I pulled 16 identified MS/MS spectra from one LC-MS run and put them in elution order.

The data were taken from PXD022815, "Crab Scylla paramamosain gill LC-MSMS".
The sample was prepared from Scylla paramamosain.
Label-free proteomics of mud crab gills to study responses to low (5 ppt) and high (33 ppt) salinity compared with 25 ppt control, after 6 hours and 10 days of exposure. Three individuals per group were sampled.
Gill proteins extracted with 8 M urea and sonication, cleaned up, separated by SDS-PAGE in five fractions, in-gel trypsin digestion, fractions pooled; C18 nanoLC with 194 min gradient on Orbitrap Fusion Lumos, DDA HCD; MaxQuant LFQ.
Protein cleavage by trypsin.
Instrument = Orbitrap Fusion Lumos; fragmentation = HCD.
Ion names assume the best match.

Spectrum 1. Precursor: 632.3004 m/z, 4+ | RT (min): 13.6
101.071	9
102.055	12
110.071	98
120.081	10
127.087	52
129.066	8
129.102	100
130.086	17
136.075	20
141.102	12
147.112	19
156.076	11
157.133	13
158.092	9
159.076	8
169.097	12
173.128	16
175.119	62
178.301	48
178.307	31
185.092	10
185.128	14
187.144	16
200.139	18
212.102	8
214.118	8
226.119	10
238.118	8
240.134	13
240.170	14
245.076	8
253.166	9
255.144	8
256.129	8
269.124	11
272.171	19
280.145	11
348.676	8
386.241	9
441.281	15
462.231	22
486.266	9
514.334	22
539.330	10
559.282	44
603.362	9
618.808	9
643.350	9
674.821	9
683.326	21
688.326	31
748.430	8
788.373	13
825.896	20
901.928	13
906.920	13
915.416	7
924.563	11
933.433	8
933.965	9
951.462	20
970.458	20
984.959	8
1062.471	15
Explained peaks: [(102.055, "immonium E"), (110.071, "immonium H"), (127.087, "b2-NH3++"), (141.102, "int. PA-CO"), (158.092, "y1-NH3"), (159.076, "int. AS"), (169.097, "int. PA"), (175.119, "y1"), (185.092, "int. PS"), (238.118, "int. PAS-H2O"), (253.166, "b2-NH3"), (256.129, "int. PAS"), (280.145, "y5++"), (348.676, "y6++"), (462.231, "y4"), (486.266, "b4"), (559.282, "y5"), (618.808, "y11++"), (674.821, "y12-NH3++"), (683.326, "y12++"), (688.326, "b6"), (788.373, "b14++"), (825.896, "y15++"), (906.920, "b17-H2O++"), (915.416, "b9-H2O"), (933.433, "b9"), (951.462, "y9"), (1062.471, "b10")]
Best candidate: LRTDSDTSGEVEERPASHPSAER (secure, 99%)
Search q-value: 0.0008; Protein match: BAT2 N-terminal domain-containing protein (O3P69_018553, A0AAW0T3K1); Protein positions: 911-933; Order not fixed by the main ion series: L1-D4, S5-D6, T7-S8, E13-R14, P15-S17, S20-E22

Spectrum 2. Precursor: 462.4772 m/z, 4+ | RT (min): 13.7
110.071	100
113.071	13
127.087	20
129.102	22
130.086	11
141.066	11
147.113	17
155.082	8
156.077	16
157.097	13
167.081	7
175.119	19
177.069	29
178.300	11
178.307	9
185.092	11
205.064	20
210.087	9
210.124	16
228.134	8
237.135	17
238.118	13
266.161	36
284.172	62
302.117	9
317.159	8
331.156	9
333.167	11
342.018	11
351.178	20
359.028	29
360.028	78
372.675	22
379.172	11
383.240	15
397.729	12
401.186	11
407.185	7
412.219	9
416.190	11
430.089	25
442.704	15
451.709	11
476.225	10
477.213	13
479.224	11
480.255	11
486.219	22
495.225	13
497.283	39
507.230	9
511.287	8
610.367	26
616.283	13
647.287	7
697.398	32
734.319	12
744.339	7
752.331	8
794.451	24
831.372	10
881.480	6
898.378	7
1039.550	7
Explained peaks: [(110.071, "immonium H"), (129.102, "y1-H2O"), (130.086, "y1-NH3"), (141.066, "b2-CH4SO"), (147.113, "y1"), (177.069, "a2"), (205.064, "b2"), (238.118, "b3-CH4SO"), (266.161, "y2-H2O"), (284.172, "y2"), (302.117, "b3"), (351.178, "int. NVH"), (379.172, "int. PSGH"), (383.240, "y3"), (397.729, "y7++"), (412.219, "int. PSLN"), (476.225, "int. PPSGH"), (479.224, "b6-CH4SO"), (480.255, "y4-NH3"), (497.283, "y4"), (507.230, "int. PSGHQ"), (511.287, "int. PSLNV"), (610.367, "y5"), (616.283, "b7-CH4SO"), (697.398, "y6"), (744.339, "b8-CH4SO"), (794.451, "y7"), (881.480, "y8"), (1039.550, "y10")]
Best candidate: M(+15.99)GPPSGHQGTSPSLNVHK (secure, 99%)
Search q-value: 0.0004; Order not fixed by the main ion series: M1-G2, P4-Q8, G9-T10

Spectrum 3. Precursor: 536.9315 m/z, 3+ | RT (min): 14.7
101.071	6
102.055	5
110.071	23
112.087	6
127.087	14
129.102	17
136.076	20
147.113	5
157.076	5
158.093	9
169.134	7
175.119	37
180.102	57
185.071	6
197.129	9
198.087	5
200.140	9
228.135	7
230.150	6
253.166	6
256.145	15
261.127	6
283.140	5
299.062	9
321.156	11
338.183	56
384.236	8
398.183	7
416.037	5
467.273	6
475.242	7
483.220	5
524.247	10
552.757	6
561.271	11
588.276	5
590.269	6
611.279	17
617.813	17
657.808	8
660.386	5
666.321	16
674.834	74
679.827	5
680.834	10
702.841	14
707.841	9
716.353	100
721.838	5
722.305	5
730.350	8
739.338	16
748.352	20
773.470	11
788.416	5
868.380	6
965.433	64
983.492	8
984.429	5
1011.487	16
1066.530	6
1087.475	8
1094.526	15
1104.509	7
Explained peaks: [(101.071, "immonium Q"), (102.055, "immonium E"), (112.087, "immonium R-NH3"), (136.076, "immonium Y"), (158.093, "y1-NH3"), (175.119, "y1"), (197.129, "b2-CH4SO"), (200.140, "int. NL-CO"), (228.135, "int. NL"), (261.127, "b2"), (321.156, "y2-NH3"), (338.183, "y2"), (384.236, "int. NLR"), (483.220, "y8++"), (524.247, "y4"), (552.757, "y9-NH3++"), (561.271, "y9++"), (611.279, "y5"), (617.813, "y10++"), (666.321, "y11-NH3++"), (674.834, "y11++"), (716.353, "y12-CH4SO++"), (722.305, "y6-NH3"), (739.338, "y6"), (748.352, "y12++"), (868.380, "y7"), (965.433, "y8"), (1104.509, "y9-NH3")]
Best candidate: IM(+15.99)NLRPEQSGEYR (secure, 99%)
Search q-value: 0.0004; Protein match: Uncharacterized protein (O3P69_009997, A0AAW0SNL7); Protein positions: 274-286; Order not fixed by the main ion series: G10-E11

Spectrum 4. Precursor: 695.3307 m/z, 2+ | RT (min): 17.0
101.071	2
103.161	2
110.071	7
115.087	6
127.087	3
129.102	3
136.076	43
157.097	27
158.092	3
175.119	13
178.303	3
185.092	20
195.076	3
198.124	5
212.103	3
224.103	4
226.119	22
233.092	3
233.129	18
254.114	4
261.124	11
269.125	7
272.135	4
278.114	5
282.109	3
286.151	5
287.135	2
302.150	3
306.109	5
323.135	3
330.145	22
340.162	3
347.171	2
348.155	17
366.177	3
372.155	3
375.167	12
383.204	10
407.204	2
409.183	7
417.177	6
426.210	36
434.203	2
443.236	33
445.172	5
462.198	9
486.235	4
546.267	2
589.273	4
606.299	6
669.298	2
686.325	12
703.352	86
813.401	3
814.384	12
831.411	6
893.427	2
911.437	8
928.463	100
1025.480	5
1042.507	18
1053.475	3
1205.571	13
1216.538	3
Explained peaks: [(101.071, "immonium Q"), (136.076, "immonium Y"), (157.097, "a2"), (158.092, "y1-NH3"), (175.119, "y1"), (185.092, "b2"), (198.124, "int. PQ-CO"), (212.103, "int. NP"), (226.119, "int. PQ"), (233.129, "int. PY-CO"), (261.124, "int. PY"), (269.125, "int. PGN"), (272.135, "y2-NH3"), (278.114, "int. YN"), (330.145, "b3-H2O"), (340.162, "int. NPQ"), (348.155, "b3"), (375.167, "int. PYN"), (426.210, "y4-NH3"), (434.203, "a4"), (443.236, "y4"), (445.172, "b4-NH3"), (462.198, "b4"), (486.235, "int. PQPY"), (589.273, "y5-NH3"), (606.299, "y5"), (669.298, "b6-H2O"), (686.325, "precursor-H2O++"), (703.352, "y6"), (814.384, "y7-NH3"), (831.411, "y7"), (911.437, "y8-NH3"), (928.463, "y8"), (1025.480, "y9-NH3"), (1042.507, "y9"), (1205.571, "y10")]
Best candidate: SPYNPQPYPGNR (secure, 99%)
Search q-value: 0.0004; Protein match: Cubilin (O3P69_001286, A0AAW0URK2); Protein positions: 1588-1599; Order not fixed by the main ion series: S1-P2, P9-N11

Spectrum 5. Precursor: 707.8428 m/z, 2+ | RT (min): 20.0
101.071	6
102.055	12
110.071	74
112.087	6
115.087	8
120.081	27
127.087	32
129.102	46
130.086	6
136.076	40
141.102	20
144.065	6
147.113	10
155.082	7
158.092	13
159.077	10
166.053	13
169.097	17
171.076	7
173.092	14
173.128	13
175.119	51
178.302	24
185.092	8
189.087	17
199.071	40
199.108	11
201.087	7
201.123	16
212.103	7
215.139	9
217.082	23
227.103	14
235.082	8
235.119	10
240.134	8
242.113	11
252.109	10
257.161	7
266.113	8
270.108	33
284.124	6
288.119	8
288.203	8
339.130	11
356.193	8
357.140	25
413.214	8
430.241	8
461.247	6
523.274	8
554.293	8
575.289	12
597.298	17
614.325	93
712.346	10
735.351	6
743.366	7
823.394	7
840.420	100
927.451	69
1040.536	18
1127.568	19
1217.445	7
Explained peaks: [(102.055, "immonium E"), (112.087, "immonium R-NH3"), (127.087, "int. GP-CO"), (155.082, "int. GP"), (158.092, "y1-NH3"), (159.077, "int. AS"), (173.092, "int. TA"), (173.128, "int. SL-CO"), (175.119, "y1"), (185.092, "int. SP"), (189.087, "a2"), (199.071, "b2-H2O"), (199.108, "int. PT"), (201.123, "int. SL"), (217.082, "b2"), (227.103, "int. PE"), (242.113, "int. PSG"), (270.108, "b3-H2O"), (288.119, "b3"), (356.193, "y3-NH3"), (357.140, "b4-H2O"), (413.214, "y4-NH3"), (430.241, "y4"), (597.298, "y6-NH3"), (614.325, "y6"), (743.366, "y7"), (823.394, "y8-NH3"), (840.420, "y8"), (927.451, "y9"), (1040.536, "y10"), (1127.568, "y11")]
Best candidate: DTASLSPEPSGPTR (secure, 99%)
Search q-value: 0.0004; Protein match: cAMP-dependent protein kinase (O3P69_016588, A0AAW0SZ47); Protein positions: 106-119; Order not fixed by the main ion series: D1-T2, P9-S10, G11-T13

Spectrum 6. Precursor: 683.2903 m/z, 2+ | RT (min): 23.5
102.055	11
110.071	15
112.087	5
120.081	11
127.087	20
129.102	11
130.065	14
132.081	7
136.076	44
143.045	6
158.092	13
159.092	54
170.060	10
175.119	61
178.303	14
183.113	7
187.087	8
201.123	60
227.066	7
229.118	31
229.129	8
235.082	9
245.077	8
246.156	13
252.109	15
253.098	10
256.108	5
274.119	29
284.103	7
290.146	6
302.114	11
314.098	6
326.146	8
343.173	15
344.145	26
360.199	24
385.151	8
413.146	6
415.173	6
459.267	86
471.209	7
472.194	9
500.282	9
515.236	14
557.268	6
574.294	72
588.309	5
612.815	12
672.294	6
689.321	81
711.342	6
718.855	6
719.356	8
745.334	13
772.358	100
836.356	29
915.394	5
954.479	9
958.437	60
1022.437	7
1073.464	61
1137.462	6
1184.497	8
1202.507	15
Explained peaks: [(102.055, "immonium E"), (112.087, "immonium R-NH3"), (158.092, "y1-NH3"), (159.092, "immonium W"), (175.119, "y1"), (201.123, "a2"), (227.066, "int. ED-H2O"), (229.118, "b2"), (229.129, "y2-NH3"), (245.077, "int. ED"), (246.156, "y2"), (274.119, "int. DW-CO"), (302.114, "int. DW"), (343.173, "y3-NH3"), (344.145, "b3"), (360.199, "y3"), (459.267, "y4"), (557.268, "y5-NH3"), (574.294, "y5"), (672.294, "y6-NH3"), (689.321, "y6"), (772.358, "y7-CH4SO"), (836.356, "y7"), (958.437, "y8-CH4SO"), (1022.437, "y8"), (1073.464, "y9-CH4SO"), (1137.462, "y9"), (1202.507, "y10-CH4SO")]
Best candidate: VEDWM(+15.99)DDVNAR (secure, 99%)
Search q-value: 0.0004; Protein match: Pyruvate kinase (O3P69_019659, A0AAW0SXD5); Protein positions: 463-473; Order not fixed by the main ion series: V1-E2

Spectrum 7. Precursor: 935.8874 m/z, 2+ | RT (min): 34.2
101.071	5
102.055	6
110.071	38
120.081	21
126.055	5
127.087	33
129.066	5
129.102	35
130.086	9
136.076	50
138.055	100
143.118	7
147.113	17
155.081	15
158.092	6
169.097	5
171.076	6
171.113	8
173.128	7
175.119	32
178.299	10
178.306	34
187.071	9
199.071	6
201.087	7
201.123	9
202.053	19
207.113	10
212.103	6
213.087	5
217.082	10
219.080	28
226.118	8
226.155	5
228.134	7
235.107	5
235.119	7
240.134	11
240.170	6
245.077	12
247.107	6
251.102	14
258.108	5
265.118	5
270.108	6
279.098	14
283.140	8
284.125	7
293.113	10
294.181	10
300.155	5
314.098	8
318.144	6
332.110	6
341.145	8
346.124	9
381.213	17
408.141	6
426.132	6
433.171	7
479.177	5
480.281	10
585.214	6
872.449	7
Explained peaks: [(102.055, "immonium E"), (120.081, "immonium F"), (129.102, "y1-H2O"), (130.086, "y1-NH3"), (136.076, "immonium Y"), (147.113, "y1"), (155.081, "b2-CH4SO"), (219.080, "b2"), (294.181, "y2"), (318.144, "b3-CH4SO"), (381.213, "y3"), (433.171, "b4-CH4SO"), (480.281, "y4")]
Best candidate: AM(+15.99)YDYEAADTDEVSFK (probable, 90%)
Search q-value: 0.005; Protein match: SH3 domain-containing protein (O3P69_013268, A0AAW0TZA7); Protein positions: 540-555; Order not fixed by the main ion series: A1-M2, Y3-E12

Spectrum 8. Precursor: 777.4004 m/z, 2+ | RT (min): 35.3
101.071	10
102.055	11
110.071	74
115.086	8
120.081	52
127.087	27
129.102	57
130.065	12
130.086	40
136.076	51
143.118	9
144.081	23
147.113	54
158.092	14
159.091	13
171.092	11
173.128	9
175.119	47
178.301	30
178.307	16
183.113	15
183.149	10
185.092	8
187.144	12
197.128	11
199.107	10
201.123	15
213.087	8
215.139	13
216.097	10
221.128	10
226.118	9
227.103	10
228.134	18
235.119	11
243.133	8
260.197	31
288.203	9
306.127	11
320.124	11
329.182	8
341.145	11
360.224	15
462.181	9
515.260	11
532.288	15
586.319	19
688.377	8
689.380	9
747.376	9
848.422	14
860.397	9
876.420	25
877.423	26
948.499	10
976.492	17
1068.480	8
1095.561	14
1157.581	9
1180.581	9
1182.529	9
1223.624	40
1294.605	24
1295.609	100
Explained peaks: [(102.055, "immonium E"), (120.081, "immonium F"), (129.102, "y1-H2O"), (130.086, "y1-NH3"), (147.113, "y1"), (228.134, "b2"), (260.197, "y2"), (320.124, "int. FGD"), (329.182, "b3"), (747.376, "b6"), (848.422, "a7"), (876.420, "b7"), (877.423, "b7 isotope"), (1294.605, "b11")]
Best candidate: LNTFRDEVFGDIK (secure, 99%)
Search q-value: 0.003; Protein match: Laminin subunit gamma-1 (O3P69_006102, A0AAW0U5X4); Protein positions: 277-289; Order not fixed by the main ion series: L1-N2, F4-D6, V8-D11

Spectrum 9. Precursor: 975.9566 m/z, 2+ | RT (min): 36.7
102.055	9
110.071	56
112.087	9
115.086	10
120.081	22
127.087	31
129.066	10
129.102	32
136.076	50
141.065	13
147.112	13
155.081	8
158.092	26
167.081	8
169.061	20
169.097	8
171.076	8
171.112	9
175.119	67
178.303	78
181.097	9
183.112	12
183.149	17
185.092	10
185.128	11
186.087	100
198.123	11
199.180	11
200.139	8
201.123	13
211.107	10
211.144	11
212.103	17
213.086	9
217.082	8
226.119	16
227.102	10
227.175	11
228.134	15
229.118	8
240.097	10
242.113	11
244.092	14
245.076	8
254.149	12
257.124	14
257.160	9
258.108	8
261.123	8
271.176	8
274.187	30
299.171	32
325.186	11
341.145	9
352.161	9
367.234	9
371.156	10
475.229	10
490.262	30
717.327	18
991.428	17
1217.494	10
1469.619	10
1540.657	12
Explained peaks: [(102.055, "immonium E"), (112.087, "immonium R-NH3"), (136.076, "immonium Y"), (158.092, "a2"), (169.061, "b2-NH3"), (175.119, "y1"), (186.087, "b2"), (257.160, "y2-NH3"), (271.176, "a3"), (274.187, "y2"), (299.171, "b3"), (490.262, "y4"), (991.428, "y8"), (1217.494, "y10-NH3")]
Best candidate: ANLLAAYQDEEQDSEVR (probable, 90%)
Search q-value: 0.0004; Order not fixed by the main ion series: A1-N2, L4-D9, E10-D13, S14-E15

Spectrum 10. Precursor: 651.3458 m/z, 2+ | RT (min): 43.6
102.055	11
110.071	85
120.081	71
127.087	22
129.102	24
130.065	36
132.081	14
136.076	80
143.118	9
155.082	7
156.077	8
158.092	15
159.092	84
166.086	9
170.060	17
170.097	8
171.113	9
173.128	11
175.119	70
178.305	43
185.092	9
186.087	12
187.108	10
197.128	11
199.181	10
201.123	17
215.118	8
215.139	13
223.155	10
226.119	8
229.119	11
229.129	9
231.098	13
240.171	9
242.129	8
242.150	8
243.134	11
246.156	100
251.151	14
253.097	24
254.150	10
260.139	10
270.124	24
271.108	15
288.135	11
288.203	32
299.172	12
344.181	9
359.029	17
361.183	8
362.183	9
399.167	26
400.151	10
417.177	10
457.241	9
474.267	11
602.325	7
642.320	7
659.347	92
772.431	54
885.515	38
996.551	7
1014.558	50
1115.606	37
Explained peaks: [(102.055, "immonium E"), (143.118, "int. IG-CO"), (158.092, "y1-NH3"), (159.092, "immonium W"), (171.113, "int. IG"), (175.119, "y1"), (186.087, "int. GQ"), (201.123, "int. LD-CO"), (215.139, "int. EL-CO"), (229.119, "int. LD"), (229.129, "y2-NH3"), (231.098, "int. TE"), (242.150, "int. QL"), (243.134, "int. EL"), (246.156, "y2"), (260.139, "a2"), (270.124, "b2-H2O"), (288.135, "b2"), (299.172, "int. IGQ"), (344.181, "int. TEL"), (361.183, "y3"), (399.167, "b3-H2O"), (417.177, "b3"), (457.241, "y4-NH3"), (474.267, "y4"), (602.325, "y5"), (642.320, "y6-NH3"), (659.347, "y6"), (772.431, "y7"), (885.515, "y8"), (996.551, "y9-H2O"), (1014.558, "y9"), (1115.606, "y10")]
Best candidate: WTELIGQLDAR (secure, 99%)
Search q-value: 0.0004; Protein match: Dystonin (O3P69_016548, A0AAW0SHI8); Protein positions: 261-271; Order not fixed by the main ion series: none

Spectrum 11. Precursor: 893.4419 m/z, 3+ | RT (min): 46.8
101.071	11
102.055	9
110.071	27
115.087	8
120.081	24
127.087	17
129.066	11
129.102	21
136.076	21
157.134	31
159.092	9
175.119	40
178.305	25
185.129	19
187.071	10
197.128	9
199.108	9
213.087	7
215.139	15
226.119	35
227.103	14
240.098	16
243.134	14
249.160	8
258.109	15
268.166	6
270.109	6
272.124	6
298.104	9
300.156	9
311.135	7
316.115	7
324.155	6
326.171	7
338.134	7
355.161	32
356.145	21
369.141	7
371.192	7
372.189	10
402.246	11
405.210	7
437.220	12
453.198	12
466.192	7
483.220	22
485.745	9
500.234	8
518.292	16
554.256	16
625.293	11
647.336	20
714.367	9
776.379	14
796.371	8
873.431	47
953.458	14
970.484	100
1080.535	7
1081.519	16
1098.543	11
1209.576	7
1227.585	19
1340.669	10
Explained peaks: [(101.071, "immonium Q"), (102.055, "immonium E"), (157.134, "a2"), (175.119, "y1"), (185.129, "b2"), (187.071, "int. EG"), (197.128, "int. LT-H2O"), (199.108, "int. TP"), (215.139, "int. LT"), (226.119, "int. PQ"), (227.103, "int. PE"), (240.098, "int. QE-H2O"), (243.134, "int. LE"), (258.109, "int. QE"), (298.104, "int. EGE-H2O"), (300.156, "int. LEG"), (316.115, "int. EGE"), (324.155, "int. PPE"), (338.134, "int. PEE-H2O"), (355.161, "int. PQE"), (356.145, "int. PEE"), (371.192, "b4"), (405.210, "y3"), (437.220, "y7++"), (453.198, "int. PPEE"), (483.220, "int. PQEQ"), (485.745, "y8++"), (500.234, "b5"), (518.292, "y4"), (554.256, "int. PQEQA"), (625.293, "int. PQEQAA"), (647.336, "y5"), (714.367, "b7"), (776.379, "y6"), (873.431, "y7"), (953.458, "y8-NH3"), (970.484, "y8"), (1080.535, "y9-H2O"), (1081.519, "y9-NH3"), (1098.543, "y9"), (1209.576, "y10-H2O"), (1227.585, "y10"), (1340.669, "y11")]
Best candidate: ALEGELTPQEQAAIEQPPEELTER (secure, 99%)
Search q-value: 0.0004; Protein match: Microtubule-actin cross-linking factor 1 (O3P69_011965, A0AAW0SK90); Protein positions: 4658-4681; Order not fixed by the main ion series: A1-L2, E3-G4, L6-T7, P8-A13, T22-E23

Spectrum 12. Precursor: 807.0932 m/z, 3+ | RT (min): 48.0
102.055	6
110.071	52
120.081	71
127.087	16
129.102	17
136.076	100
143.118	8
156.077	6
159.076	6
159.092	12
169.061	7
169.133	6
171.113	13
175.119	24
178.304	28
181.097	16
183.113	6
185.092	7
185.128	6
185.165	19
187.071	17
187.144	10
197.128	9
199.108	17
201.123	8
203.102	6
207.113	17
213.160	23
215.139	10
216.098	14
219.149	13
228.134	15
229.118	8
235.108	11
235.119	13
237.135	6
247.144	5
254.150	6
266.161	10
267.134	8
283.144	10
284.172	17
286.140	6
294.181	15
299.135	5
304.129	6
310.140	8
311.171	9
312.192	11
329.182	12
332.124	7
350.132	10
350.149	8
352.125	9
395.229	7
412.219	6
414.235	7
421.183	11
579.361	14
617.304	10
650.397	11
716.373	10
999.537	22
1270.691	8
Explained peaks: [(102.055, "a1"), (110.071, "immonium H"), (120.081, "immonium F"), (129.102, "y1-H2O"), (136.076, "immonium Y"), (159.076, "a2"), (169.061, "b2-H2O"), (187.071, "b2"), (266.161, "y2-H2O"), (284.172, "y2"), (294.181, "int. PTI-H2O"), (312.192, "int. PTI"), (332.124, "b3-H2O"), (350.132, "b3"), (350.149, "int. PHD"), (421.183, "int. PHDA"), (579.361, "y5"), (617.304, "int. PHDAPV"), (650.397, "y6"), (999.537, "y9"), (1270.691, "y12")]
Best candidate: EGYFVEPTIITGLPHDAPVVHK (probable, 90%)
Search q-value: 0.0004; Protein match: aldehyde dehydrogenase (NAD(+)) (O3P69_015102, A0AAW0T4V3); Protein positions: 406-427; Order not fixed by the main ion series: E1-G2, F4-I10, T11-L13, P14-D16, P18-V20, H21-K22

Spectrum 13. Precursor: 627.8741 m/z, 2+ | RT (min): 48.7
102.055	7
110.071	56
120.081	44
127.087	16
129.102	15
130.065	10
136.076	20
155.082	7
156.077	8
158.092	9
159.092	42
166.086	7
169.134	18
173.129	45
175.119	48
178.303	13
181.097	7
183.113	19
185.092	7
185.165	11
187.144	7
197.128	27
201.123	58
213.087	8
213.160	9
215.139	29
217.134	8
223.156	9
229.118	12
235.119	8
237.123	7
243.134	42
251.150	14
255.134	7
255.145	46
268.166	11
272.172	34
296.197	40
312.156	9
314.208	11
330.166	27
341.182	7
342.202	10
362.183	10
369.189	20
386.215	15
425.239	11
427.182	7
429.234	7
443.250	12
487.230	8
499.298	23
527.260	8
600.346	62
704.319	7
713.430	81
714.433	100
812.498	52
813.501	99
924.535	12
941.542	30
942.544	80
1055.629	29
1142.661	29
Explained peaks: [(102.055, "immonium E"), (158.092, "y1-NH3"), (173.129, "a2"), (175.119, "y1"), (183.113, "b2-H2O"), (201.123, "b2"), (255.145, "y2-NH3"), (272.172, "y2"), (296.197, "b3-H2O"), (312.156, "int. SLE-H2O"), (314.208, "b3"), (330.166, "int. SLE"), (342.202, "int. LEV"), (369.189, "y3-NH3"), (386.215, "y3"), (425.239, "b4-H2O"), (429.234, "int. SLEV"), (443.250, "b4"), (499.298, "y4"), (600.346, "y5"), (713.430, "y6"), (812.498, "y7"), (941.542, "y8")]
Best candidate: LSLEVITLNPR (secure, 99%)
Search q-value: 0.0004; Order not fixed by the main ion series: L1-S2

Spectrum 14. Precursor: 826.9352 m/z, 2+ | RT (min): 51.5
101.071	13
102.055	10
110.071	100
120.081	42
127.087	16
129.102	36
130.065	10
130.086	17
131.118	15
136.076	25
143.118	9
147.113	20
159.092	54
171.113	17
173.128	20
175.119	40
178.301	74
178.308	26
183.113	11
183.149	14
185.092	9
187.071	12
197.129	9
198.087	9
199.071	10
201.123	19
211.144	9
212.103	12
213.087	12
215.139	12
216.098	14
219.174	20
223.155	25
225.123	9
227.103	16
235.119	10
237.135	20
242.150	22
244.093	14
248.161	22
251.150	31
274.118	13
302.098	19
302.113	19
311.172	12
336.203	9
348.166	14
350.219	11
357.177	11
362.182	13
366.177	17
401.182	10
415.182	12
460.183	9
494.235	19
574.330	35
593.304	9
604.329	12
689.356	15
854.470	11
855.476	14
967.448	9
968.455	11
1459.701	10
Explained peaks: [(101.071, "immonium Q"), (102.055, "immonium E"), (110.071, "immonium H"), (129.102, "y1-H2O"), (130.086, "y1-NH3"), (143.118, "a2"), (147.113, "y1"), (159.092, "immonium W"), (171.113, "b2"), (248.161, "y2"), (302.098, "int. GED"), (336.203, "int. VVH"), (350.219, "int. VHL"), (357.177, "int. LDQ"), (366.177, "int. HLD"), (401.182, "int. DWV"), (415.182, "b4"), (494.235, "int. HLDQ"), (604.329, "y5"), (854.470, "y7")]
Best candidate: IGEDWVVHLDQLTK (probable, 90%)
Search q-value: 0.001; Protein match: Alpha-1,4 glucan phosphorylase (O3P69_009645, A0AAW0SUC6); Protein positions: 508-521; Order not fixed by the main ion series: I1-G2, E3-D4, W5-V7, H8-L9, D10-L12

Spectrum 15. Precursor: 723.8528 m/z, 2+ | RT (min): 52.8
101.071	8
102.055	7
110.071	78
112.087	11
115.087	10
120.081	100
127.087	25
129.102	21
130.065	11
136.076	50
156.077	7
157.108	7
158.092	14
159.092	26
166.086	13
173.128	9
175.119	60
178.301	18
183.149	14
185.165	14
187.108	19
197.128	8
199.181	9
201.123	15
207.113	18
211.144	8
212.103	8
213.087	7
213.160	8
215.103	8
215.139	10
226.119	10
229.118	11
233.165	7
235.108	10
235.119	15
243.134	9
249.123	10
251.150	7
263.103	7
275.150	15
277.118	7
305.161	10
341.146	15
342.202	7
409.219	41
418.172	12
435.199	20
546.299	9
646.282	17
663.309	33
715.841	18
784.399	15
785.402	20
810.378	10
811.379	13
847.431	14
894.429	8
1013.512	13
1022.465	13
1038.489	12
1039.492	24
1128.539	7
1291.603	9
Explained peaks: [(112.087, "immonium R-NH3"), (120.081, "immonium F"), (136.076, "immonium Y"), (157.108, "y1-H2O"), (158.092, "y1-NH3"), (175.119, "y1"), (305.161, "y2-NH3"), (409.219, "y3"), (418.172, "b3-NH3"), (435.199, "b3"), (646.282, "b5-NH3"), (663.309, "b5"), (784.399, "y6"), (810.378, "b6"), (1038.489, "b8")]
Best candidate: RYDLDFLDSFR (secure, 99%)
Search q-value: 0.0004; Protein match: Uncharacterized protein (O3P69_016188, A0AAW0SFR2); Protein positions: 42-52; Order not fixed by the main ion series: R1-D3, L4-D5, L7-D8, S9-F10

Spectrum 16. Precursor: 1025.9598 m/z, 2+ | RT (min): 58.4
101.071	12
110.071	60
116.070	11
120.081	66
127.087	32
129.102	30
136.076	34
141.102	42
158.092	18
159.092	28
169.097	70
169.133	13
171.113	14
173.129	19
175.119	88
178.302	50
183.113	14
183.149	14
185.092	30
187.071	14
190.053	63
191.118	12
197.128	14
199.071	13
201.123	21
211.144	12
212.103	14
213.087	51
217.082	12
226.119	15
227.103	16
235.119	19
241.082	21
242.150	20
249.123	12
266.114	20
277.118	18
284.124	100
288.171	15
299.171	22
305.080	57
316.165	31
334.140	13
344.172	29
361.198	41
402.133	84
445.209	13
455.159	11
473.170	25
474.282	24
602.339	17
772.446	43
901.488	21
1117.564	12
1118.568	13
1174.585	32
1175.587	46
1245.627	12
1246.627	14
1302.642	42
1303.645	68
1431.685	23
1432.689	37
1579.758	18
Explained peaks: [(101.071, "immonium Q"), (120.081, "immonium F"), (158.092, "y1-NH3"), (159.092, "immonium W"), (175.119, "y1"), (190.053, "b1"), (241.082, "b2-CH4SO"), (284.124, "int. DPA"), (299.171, "int. GLQ"), (305.080, "b2"), (316.165, "int. PAF"), (334.140, "int. FEG"), (344.172, "y2-NH3"), (361.198, "y2"), (402.133, "b3"), (445.209, "int. PAFE"), (455.159, "b4-H2O"), (473.170, "b4"), (474.282, "y3"), (602.339, "y4"), (772.446, "y6"), (901.488, "y7"), (1117.564, "y9"), (1118.568, "y9 isotope"), (1174.585, "y10"), (1175.587, "y10 isotope"), (1245.627, "y11"), (1246.627, "y11 isotope"), (1302.642, "y12"), (1431.685, "y13"), (1432.689, "y13 isotope")]
Best candidate: (+42.01)-M(+15.99)DPAFEGAGSEEGLQIWR (secure, 99%)
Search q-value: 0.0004; Protein match: Gelsolin-like domain-containing protein (O3P69_013724, A0AAW0SQM4); Protein positions: 1-18; Order not fixed by the main ion series: S10-E11, G13-L14